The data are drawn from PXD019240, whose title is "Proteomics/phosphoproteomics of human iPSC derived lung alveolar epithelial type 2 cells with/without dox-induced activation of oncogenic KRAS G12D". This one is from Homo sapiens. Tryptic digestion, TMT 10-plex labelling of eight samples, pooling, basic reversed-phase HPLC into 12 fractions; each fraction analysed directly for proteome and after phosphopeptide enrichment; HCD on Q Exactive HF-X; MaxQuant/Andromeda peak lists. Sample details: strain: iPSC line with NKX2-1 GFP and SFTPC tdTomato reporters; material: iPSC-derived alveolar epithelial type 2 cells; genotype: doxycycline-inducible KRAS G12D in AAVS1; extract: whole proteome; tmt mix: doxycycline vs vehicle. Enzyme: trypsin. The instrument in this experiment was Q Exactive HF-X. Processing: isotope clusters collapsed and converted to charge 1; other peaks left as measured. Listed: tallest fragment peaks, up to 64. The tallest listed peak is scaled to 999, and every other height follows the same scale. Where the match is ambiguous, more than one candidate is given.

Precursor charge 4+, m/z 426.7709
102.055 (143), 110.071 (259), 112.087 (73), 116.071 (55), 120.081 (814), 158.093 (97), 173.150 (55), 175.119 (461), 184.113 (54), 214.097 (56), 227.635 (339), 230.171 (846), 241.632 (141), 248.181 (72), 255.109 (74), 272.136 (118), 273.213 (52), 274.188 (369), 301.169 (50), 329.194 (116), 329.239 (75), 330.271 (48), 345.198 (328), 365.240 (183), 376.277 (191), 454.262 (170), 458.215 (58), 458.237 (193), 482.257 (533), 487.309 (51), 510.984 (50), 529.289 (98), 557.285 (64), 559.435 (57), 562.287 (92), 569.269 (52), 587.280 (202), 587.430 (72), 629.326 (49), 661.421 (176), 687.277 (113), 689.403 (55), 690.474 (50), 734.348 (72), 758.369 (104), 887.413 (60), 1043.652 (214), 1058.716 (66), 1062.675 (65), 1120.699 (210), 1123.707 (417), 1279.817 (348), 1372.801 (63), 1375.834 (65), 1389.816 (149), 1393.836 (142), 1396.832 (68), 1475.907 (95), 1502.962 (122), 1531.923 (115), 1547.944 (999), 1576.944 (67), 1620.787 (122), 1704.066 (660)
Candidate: (tmt)-VLK(tmt)EDK(tmt)ER 0.90
Mods: a TMT 6/10/11-plex tag on the N-terminus, a TMT 6/10/11-plex tag on K3 and a TMT 6/10/11-plex tag on K6; Elemental formula: C67[13C]12H137N16[15N]3O21; Monoisotopic mass: 1703.0550 Da; Error: -0.3 ppm; Intensity explained: 25%; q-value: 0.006; Protein's organism: Homo sapiens; Neutral mass: 1703.054 Da; Order not fixed by the main ion series: L2-D5, K6-E7
Fragment matches:
102.055 143 E immonium
110.071 259 n/a
112.087 73 R-NH3 immonium
116.071 55 n/a
120.081 814 n/a
158.093 97 y1-NH3
173.150 55 n/a
175.119 461 y1
184.113 54 n/a
214.097 56 n/a
227.635 339 n/a
230.171 846 cleaved tag
241.632 141 n/a
248.181 72 n/a
255.109 74 n/a
272.136 118 n/a
273.213 52 n/a
274.188 369 n/a
301.169 50 n/a
329.194 116 n/a
329.239 75 b1
330.271 48 n/a
345.198 328 n/a
365.240 183 n/a
376.277 191 n/a
454.262 170 n/a
458.215 58 n/a
458.237 193 n/a
482.257 533 n/a
487.309 51 n/a
510.984 50 n/a
529.289 98 n/a
557.285 64 n/a
559.435 57 n/a
562.287 92 n/a
569.269 52 n/a
587.280 202 n/a
587.430 72 n/a
629.326 49 n/a
661.421 176 y3
687.277 113 n/a
689.403 55 n/a
690.474 50 n/a
734.348 72 n/a
758.369 104 n/a
887.413 60 n/a
1043.652 214 b5
1058.716 66 n/a
1062.675 65 n/a
1120.699 210 n/a
1123.707 417 n/a
1279.817 348 n/a
1372.801 63 n/a
1375.834 65 y7
1389.816 149 n/a
1393.836 142 n/a
1396.832 68 n/a
1475.907 95 n/a
1502.962 122 n/a
1531.923 115 n/a
1547.944 999 n/a
1576.944 67 n/a
1620.787 122 n/a
1704.066 660 precursor